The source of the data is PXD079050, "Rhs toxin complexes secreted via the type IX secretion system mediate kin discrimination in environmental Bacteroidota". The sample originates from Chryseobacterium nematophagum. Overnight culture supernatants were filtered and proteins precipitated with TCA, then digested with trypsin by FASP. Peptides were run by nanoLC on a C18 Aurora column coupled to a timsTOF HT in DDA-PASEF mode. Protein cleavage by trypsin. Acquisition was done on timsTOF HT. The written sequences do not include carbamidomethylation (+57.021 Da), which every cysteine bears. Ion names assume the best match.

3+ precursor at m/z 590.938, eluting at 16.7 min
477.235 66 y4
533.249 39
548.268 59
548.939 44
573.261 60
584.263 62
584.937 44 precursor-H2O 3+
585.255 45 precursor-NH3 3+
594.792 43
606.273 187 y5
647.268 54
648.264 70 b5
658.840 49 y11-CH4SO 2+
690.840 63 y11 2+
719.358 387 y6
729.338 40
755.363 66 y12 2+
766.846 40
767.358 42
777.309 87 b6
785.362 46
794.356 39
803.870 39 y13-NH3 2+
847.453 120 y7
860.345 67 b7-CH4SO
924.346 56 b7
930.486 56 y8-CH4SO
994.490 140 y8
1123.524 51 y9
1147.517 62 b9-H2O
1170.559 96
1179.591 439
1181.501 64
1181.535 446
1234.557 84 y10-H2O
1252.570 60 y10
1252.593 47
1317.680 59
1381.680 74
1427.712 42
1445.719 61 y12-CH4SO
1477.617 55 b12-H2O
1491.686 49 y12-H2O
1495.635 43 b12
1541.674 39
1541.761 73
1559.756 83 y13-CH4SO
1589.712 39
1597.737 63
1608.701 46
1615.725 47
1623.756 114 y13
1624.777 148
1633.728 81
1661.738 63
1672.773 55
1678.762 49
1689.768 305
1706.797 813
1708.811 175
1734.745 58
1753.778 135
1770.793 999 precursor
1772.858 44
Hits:
1) M[+15.9949]NEKEEM[+15.9949]KLENSEK	0.99
Elemental formula: C70H119N19O30S2
Monoisotopic mass: 1769.7812 Da
Explained intensity: 44%
Order not shown by the fragments: N11-S12, E13-K14